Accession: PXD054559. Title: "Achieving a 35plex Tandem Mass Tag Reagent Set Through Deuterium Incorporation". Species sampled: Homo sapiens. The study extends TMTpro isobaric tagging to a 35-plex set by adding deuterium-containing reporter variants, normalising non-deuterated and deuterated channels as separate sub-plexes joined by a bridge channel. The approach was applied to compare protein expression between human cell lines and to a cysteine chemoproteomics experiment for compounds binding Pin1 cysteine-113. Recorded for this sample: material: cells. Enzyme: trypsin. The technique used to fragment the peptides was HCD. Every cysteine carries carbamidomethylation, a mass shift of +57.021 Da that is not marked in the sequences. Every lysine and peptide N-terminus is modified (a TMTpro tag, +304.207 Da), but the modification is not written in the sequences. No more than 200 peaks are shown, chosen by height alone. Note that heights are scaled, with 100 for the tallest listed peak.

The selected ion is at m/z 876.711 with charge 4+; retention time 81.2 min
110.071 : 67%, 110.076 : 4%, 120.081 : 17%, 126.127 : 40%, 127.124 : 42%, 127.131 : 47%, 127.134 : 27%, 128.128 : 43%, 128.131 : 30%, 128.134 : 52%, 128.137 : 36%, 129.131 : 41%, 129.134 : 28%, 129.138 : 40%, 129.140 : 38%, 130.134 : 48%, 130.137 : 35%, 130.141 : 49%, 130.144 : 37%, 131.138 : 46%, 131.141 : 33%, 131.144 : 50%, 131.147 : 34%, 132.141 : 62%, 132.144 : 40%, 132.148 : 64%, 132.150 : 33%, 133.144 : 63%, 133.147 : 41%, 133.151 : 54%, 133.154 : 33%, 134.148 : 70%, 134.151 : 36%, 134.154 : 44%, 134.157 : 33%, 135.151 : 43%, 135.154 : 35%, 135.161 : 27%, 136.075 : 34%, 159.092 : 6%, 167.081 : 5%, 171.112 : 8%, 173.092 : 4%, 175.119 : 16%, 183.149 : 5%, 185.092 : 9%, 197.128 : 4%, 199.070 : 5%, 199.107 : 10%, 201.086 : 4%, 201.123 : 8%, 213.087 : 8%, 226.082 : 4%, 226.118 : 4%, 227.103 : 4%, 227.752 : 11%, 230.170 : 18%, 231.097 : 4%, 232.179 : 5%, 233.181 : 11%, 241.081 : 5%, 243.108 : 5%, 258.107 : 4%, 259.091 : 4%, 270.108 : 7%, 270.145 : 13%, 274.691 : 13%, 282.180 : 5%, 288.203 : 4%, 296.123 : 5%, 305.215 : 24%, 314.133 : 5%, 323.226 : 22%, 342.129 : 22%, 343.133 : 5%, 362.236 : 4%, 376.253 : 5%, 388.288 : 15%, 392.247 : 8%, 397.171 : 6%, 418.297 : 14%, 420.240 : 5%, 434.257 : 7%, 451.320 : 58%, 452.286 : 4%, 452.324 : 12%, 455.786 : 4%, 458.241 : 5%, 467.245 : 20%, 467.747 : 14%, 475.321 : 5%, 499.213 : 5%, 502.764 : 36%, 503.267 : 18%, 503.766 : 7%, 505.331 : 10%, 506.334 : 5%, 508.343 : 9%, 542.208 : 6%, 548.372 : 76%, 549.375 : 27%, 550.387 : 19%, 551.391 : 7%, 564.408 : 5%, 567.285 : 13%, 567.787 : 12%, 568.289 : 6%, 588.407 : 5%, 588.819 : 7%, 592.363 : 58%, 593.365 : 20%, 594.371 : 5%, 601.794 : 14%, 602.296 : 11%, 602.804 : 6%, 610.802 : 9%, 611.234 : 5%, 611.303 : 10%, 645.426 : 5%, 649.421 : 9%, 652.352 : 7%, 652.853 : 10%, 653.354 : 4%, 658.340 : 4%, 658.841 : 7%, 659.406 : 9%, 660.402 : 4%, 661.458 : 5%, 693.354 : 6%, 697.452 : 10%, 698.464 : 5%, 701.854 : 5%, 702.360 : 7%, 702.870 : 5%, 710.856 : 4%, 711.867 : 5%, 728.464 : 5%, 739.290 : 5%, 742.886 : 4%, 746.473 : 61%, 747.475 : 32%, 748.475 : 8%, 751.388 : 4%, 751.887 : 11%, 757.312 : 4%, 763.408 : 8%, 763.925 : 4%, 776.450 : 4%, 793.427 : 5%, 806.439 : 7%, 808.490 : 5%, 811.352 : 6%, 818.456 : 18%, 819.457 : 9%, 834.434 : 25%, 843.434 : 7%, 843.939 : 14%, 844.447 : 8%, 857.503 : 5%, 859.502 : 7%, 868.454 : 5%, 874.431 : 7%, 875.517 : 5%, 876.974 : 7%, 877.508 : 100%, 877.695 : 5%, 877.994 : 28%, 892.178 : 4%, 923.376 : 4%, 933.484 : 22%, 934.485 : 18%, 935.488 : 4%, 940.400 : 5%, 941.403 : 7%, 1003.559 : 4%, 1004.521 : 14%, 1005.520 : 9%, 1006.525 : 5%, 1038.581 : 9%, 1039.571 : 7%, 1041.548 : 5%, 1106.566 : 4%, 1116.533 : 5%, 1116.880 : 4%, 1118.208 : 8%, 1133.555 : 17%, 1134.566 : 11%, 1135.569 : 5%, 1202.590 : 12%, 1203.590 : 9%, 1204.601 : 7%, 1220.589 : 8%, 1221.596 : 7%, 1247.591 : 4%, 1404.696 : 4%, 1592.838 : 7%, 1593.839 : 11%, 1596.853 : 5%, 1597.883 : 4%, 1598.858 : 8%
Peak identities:
* 451.320 = y1 +K
* 548.372 = y2 +P
* 274.691 = y2²⁺
* 649.421 = y3 +T
* 746.473 = y4 +P
* 751.388 = y11²⁺
* 843.434 = y13²⁺ +PS
* 392.247 = b1 +S
* 505.331 = b2 +L
* 592.363 = b3 +S
* 818.456 = b5 +PE
* 933.484 = b6 +D
* 1004.521 = b7 +A
* 1133.555 = b8 +E
* 1220.589 = b9 +S
* 728.464 = y4-H2O
* 857.503 = y5-H2O
* 742.886 = y11-NH3²⁺
* 834.434 = y13-H2O²⁺
* 1202.590 = b9-H2O
* 296.123 = int(SPE-H2O)
* 314.133 = int(SPE)
* 342.129 = int(PED)
* 397.171 = int(PSPD)
* 499.213 = int(PDTAN)
* 542.208 = int(PEDAE)
* 305.215 = tag ion
* 126.127 = tag reporter
* 127.124 = tag reporter
* 127.131 = tag reporter
* 127.134 = tag reporter
* 128.128 = tag reporter
* 128.131 = tag reporter
* 128.134 = tag reporter
* 128.137 = tag reporter
* 129.131 = tag reporter
* 129.134 = tag reporter
* 129.138 = tag reporter
* 129.140 = tag reporter
* 130.134 = tag reporter
* 130.137 = tag reporter
* 130.141 = tag reporter
* 130.144 = tag reporter
* 131.138 = tag reporter
* 131.141 = tag reporter
* 131.144 = tag reporter
* 131.147 = tag reporter
* 132.141 = tag reporter
* 132.144 = tag reporter
* 132.148 = tag reporter
* 132.150 = tag reporter
* 133.144 = tag reporter
* 133.147 = tag reporter
* 133.151 = tag reporter
* 133.154 = tag reporter
* 134.148 = tag reporter
* 134.151 = tag reporter
* 134.154 = tag reporter
* 134.157 = tag reporter
* 135.151 = tag reporter
* 135.154 = tag reporter
* 135.161 = tag reporter
* 343.133 = int(PED) isotope
* 452.324 = y1 isotope
* 506.334 = b2 isotope
* 549.375 = y2 isotope
* 593.365 = b3 isotope
* 594.371 = b3 2nd isotope
* 747.475 = y4 isotope
* 748.475 = y4 2nd isotope
* 819.457 = b5 isotope
* 934.485 = b6 isotope
* 935.488 = b6 2nd isotope
* 1005.520 = b7 isotope
* 1006.525 = b7 2nd isotope
* 1134.566 = b8 isotope
* 1135.569 = b8 2nd isotope
* 1203.590 = b9-H2O isotope
* 1204.601 = b9-H2O 2nd isotope
* 1221.596 = b9 isotope
Peptide: SLSPEDAESLSVLSVPSPDTANQEPTPK 90%
Modifications: only the fixed ones
Monoisotopic mass: 3502.8176 Da
Protein match: Microtubule-associated protein 1A (MAP1A, P78559)
Protein positions: 1144-1171
Measured neutral mass: 3502.815 Da
Residues whose order the peaks leave open: P4-E5, L10-V15, P16-S17, P18-E24